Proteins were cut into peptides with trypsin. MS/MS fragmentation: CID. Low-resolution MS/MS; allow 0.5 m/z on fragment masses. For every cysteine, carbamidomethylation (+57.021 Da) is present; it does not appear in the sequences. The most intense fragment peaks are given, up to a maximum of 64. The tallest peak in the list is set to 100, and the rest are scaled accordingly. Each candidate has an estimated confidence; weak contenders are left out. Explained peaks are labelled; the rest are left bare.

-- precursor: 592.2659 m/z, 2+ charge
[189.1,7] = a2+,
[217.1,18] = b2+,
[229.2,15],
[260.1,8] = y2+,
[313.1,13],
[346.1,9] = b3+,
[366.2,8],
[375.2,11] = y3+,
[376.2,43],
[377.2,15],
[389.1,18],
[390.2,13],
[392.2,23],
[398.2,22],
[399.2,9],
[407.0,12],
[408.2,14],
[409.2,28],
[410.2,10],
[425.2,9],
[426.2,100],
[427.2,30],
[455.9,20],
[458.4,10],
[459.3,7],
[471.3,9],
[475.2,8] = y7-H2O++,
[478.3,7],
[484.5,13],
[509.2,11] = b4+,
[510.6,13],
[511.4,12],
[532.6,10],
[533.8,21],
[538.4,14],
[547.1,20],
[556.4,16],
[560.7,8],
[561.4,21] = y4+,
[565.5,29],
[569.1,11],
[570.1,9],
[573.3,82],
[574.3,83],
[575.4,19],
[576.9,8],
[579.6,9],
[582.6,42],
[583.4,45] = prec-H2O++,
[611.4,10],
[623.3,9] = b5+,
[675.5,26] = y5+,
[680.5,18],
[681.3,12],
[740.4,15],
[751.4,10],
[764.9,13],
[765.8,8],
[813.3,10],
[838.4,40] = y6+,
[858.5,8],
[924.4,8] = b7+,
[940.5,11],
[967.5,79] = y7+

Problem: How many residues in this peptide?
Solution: Length: 9 residues.

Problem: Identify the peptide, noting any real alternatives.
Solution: SEEYNWDLK
Probability correct: 0.99
Runners-up: none close

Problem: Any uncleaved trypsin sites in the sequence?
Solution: No missed cleavages.

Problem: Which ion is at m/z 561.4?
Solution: m/z 561.4 is labelled y4+, which refers to the last 4 residues (WDLK), charge 1+.

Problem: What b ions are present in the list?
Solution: b2, b3, b4, b5 and b7.